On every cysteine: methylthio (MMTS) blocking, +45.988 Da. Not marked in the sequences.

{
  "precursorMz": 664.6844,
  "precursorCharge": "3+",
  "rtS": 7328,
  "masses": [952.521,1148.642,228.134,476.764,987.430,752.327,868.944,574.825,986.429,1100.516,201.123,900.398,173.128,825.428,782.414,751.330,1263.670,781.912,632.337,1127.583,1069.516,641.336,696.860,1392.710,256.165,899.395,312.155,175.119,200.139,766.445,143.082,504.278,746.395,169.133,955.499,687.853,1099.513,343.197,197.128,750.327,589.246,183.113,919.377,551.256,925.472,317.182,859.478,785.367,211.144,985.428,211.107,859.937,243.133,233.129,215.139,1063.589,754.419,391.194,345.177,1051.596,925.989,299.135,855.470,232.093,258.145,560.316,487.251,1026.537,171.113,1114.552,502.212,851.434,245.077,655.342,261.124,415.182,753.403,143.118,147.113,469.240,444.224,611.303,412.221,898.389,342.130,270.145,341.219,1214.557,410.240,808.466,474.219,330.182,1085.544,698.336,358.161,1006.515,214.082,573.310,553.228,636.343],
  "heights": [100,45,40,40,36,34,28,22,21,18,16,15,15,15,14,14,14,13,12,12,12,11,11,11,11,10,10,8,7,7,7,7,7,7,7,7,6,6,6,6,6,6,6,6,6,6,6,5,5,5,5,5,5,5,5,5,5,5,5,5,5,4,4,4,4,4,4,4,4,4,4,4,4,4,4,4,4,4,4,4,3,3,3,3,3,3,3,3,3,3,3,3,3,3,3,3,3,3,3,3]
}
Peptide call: AAISSGIEDPVPTLHLTDR (0.99)
Molecular formula: C86H142N24O30
Bonds covered: 16 of 18
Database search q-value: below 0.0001
Source protein: CCR4-NOT transcription complex subunit 3 (Cnot3, Q8K0V4)
Location: 548-566
Precursor neutral mass: 1991.031 Da
Residues the ladder does not order: T17-D18
What each peak is: 952.52 is y8+ | 1148.64 is y10+ | 476.76 is y8++ | 868.94 is y16++ | 574.83 is y10++ | 201.12 is IS internal | 173.13 is IS-CO internal | 825.43 is y15++ | 782.41 is y14++ 13C | 1263.67 is y11+ | 781.91 is y14++ | 632.34 is y11++ | 641.34 is y5+ | 696.86 is y12++ | 1392.71 is y12+ | 256.17 is b3+ | 312.16 is DPV internal | 175.12 is y1+ | 143.08 is b2+ | 504.28 is y4+ | 169.13 is PV-CO internal | 687.85 is y12-H2O++ | 343.20 is b4+ | 197.13 is PV internal | 183.11 is IS-H2O internal | 859.94 is y16-H2O++ | 243.13 is IE internal | 215.14 is TL internal | 754.42 is y6+ | 391.19 is y3+ | 345.18 is ISSG internal | 1051.60 is y9+ | 855.47 is y7+ | 232.09 is SSG internal | 258.15 is SGI internal | 487.25 is b6+ | 171.11 is GI internal | 245.08 is ED internal | 415.18 is GIED internal | 753.40 is y13++ | 143.12 is GI-CO internal | 469.24 is b6-H2O+ | 412.22 is b5-H2O+ | 342.13 is EDP internal | 358.16 is IED internal | 214.08 is SSG-H2O internal

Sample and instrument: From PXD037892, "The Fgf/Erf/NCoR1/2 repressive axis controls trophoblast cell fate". The biological source of the sample is Mus musculus. Recorded for this sample: strain: TSGFP trophoblast stem cell line; material: trophoblast stem cells; genotype: Tbl1x-3xFlag overexpression; treatment: PD0325901; dose: 3 µM; extract: anti-FLAG co-immunoprecipitation of nuclear extract, on-bead digest; method: Orbitrap Fusion Lumos. Cleaved with trypsin. How were the ions fragmented? By HCD.